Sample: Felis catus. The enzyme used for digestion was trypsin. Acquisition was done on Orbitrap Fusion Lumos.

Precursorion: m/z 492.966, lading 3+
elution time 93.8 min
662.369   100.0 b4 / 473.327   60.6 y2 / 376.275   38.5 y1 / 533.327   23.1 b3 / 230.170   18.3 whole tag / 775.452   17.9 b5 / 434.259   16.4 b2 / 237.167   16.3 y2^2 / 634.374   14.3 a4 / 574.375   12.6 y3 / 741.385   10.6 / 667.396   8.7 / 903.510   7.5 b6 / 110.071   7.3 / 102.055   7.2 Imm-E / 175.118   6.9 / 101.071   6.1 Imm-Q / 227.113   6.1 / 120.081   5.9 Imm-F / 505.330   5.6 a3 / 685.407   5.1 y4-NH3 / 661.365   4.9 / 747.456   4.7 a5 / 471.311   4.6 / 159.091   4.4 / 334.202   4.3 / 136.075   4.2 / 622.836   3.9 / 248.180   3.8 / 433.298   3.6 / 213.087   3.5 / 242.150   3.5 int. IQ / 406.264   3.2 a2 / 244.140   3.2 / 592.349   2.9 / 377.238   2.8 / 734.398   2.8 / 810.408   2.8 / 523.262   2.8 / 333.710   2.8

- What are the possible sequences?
  * [TMT6plex]-GFVEIQTPK[TMT6plex]	99%